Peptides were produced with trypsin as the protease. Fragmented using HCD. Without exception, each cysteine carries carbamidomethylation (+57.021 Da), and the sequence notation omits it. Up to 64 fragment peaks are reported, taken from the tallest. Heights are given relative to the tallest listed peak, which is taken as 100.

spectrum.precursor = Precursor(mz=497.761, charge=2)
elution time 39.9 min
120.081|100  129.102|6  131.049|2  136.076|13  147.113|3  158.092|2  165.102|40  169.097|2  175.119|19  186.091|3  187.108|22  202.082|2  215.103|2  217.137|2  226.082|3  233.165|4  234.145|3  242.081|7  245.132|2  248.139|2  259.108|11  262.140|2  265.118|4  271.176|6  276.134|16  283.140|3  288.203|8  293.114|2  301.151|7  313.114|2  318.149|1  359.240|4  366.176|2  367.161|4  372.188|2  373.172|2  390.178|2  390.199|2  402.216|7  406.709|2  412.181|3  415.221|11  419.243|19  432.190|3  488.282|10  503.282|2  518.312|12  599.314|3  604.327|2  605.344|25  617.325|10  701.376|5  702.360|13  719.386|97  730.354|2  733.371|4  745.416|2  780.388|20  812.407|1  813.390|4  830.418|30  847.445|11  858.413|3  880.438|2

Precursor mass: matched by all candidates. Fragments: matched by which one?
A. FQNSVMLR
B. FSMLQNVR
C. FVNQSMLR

Choice A (FQNSVMLR). Counting the matched b and y ions gives 9 for A, 2 for B and 4 for C.

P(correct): 99%
Identified fragments: 120.081 Imm-F; 719.386 y6; 830.418 y7-NH3; 605.344 y5; 187.108 int(SV); 175.119 y1; 419.243 y3; 276.134 b2; 702.360 y6-NH3; 518.312 y4; 259.108 b2-NH3; 847.445 y7; 415.221 y7-H2O++; 288.203 y2; 402.216 y3-NH3; 301.151 int(NSV); 271.176 y2-NH3; 701.376 y6-H2O; 283.140 int(NSV-H2O); 432.190 int(NSVM); 390.178 b3; 158.092 y1-NH3; 202.082 int(NS); 217.137 int(ML-CO); 245.132 int(ML); 169.097 int(SV-H2O); 248.139 a2; 318.149 int(SVM)